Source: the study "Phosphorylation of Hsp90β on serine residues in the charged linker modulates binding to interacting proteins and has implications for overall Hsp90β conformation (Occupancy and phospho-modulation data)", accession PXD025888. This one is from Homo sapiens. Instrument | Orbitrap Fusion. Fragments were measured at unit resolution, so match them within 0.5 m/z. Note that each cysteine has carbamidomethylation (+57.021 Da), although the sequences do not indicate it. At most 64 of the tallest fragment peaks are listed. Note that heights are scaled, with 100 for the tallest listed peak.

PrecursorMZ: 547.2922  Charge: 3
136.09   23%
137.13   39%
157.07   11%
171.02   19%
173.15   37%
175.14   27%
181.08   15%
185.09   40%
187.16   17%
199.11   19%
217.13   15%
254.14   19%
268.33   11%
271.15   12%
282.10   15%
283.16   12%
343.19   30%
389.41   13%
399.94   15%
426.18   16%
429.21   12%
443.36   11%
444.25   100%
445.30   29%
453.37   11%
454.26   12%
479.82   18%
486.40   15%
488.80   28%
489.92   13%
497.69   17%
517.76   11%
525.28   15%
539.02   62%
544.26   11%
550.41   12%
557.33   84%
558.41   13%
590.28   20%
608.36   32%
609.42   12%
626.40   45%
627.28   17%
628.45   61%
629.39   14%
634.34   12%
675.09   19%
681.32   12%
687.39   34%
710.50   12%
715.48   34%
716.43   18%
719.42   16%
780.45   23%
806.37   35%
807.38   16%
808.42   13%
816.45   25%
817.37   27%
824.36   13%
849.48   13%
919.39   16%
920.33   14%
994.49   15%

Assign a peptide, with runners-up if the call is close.
K(+8)ADTTTPTTSAITASR(+10)
How sure: almost certain, 99%

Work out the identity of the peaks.
185.09 [y1+], 343.19 [y3+], 444.25 [y4+], 557.33 [y5+], 628.45 [y6+], 715.48 [y7+], 816.45 [y8+], 525.28 [b5+], 626.40 [b6+], 824.36 [b8+], 608.36 [b6-H2O+], 806.37 [b8-H2O+], 454.26 [b9-H2O++], 994.49 [b10-H2O+], 719.42 [b15-H2O++], 445.30 [y4+ M+1], 609.42 [b6-H2O+ M+1], 627.28 [b6+ M+1], 629.39 [y6+ M+1], 716.43 [y7+ M+1], 807.38 [b8-H2O+ M+1]

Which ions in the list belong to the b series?
b5, b6 and b8.

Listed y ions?
y1, y3, y4, y5, y6, y7 and y8.

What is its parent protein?
Bromodomain-containing protein 3 (BRD3, Q15059), residues 245 to 260.